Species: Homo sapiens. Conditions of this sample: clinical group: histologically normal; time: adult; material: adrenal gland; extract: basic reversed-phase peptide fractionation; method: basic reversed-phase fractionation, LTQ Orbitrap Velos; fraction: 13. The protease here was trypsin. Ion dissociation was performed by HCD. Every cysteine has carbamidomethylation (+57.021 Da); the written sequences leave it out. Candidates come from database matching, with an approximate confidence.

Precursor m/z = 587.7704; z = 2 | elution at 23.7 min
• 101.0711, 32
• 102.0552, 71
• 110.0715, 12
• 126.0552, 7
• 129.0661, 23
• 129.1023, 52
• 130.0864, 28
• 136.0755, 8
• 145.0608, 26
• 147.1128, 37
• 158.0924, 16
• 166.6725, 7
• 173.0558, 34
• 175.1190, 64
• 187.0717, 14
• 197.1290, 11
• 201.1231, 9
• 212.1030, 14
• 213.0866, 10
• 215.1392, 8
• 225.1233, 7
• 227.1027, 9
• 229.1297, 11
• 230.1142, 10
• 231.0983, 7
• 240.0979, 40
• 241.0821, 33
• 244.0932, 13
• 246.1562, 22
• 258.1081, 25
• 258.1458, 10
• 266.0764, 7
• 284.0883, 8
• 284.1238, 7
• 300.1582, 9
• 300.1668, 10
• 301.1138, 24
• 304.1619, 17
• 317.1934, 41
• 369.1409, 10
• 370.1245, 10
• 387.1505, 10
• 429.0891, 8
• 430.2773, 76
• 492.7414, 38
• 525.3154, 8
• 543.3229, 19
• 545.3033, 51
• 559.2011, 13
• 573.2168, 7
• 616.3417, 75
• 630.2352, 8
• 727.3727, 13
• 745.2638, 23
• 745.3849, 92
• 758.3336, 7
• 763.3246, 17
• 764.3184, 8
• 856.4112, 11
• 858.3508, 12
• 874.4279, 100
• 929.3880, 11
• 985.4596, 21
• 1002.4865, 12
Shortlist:
  [+43.0058]-EQEEADIAAR, 99%
Mods: carbamylation on the N-terminus; Molecular formula: C46H75N15O21; Error: +0.0 ppm; Explained intensity: 71%; Order not fixed by the main ion series: none
Ion assignments: 874.4279 [y8], 745.3849 [y7], 430.2773 [y4], 616.3417 [y6], 102.0552 [imm E], 175.1190 [y1], 545.3033 [y5], 317.1934 [y3], 240.0979 [internal QE-H2O], 492.7414 [y9-H2O(2+)], 173.0558 [b1], 101.0711 [imm Q], 145.0608 [a1], 258.1081 [internal QE], 301.1138 [b2], 745.2638 [b6], 246.1562 [y2], 985.4596 [y9-NH3], 158.0924 [y1-NH3], 187.0717 [internal AD], 727.3727 [y7-H2O], 559.2011 [b4], 858.3508 [b7], 1002.4865 [y9], 856.4112 [y8-H2O], 229.1297 [y2-NH3], 929.3880 [b8], 369.1409 [internal QEE-H2O], 387.1505 [internal QEE], 230.1142 [internal QE-CO], 300.1668 [y3-NH3], 300.1582 [y6-NH3(2+)], 630.2352 [b5], 284.0883 [b2-NH3]